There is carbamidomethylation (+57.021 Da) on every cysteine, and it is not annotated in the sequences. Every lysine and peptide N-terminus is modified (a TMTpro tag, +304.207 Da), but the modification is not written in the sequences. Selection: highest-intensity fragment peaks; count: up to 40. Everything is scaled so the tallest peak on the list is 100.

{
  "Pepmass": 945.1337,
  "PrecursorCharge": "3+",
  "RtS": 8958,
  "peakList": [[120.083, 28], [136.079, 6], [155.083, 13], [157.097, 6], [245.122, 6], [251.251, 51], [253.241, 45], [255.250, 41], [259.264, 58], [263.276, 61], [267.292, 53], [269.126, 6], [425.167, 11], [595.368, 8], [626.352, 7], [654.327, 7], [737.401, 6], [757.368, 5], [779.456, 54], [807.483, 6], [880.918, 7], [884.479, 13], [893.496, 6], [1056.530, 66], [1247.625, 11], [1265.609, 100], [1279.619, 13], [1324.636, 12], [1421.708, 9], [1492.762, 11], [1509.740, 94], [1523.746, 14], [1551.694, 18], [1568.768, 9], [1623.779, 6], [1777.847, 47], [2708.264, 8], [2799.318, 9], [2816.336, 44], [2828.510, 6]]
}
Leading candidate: LGDFFGDPGNPFPDCNPSGSK, probability 99%
Modifications: only the fixed ones
Chemical formula: C114[13C]14H187N27[15N]4O39S
Theoretical neutral mass: 2832.3674 Da
Precursor error: +4.2 ppm
Explained intensity: 51%
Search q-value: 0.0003
Observed mass: 2832.379 Da
What each peak is:
immonium F	120.083
int(PG)	155.083
int(PGN)	269.126
y3	595.368
b4	737.401
y5	779.456
y14-NH3++	880.918
b5	884.479
y6	893.496
b7	1056.530
y9-H2O	1247.625
y9	1265.609
b10	1324.636
b11	1421.708
y11	1509.740
b12	1568.768
y12	1623.779
y14	1777.847

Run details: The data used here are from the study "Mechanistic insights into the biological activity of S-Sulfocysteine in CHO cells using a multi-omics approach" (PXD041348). Source species: Cricetulus griseus. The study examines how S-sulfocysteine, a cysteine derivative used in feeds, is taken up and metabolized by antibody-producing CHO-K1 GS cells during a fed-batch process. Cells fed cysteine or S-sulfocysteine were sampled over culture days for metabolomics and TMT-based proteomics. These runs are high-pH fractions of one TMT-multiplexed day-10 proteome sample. Sample conditions: run type: fraction series; strain: CHO-K1 GS; material: cells; extract: tryptic peptides, high pH reversed-phase fraction; fraction: fraction 3. Protease for the digest: trypsin. The instrument used was timsTOF Pro.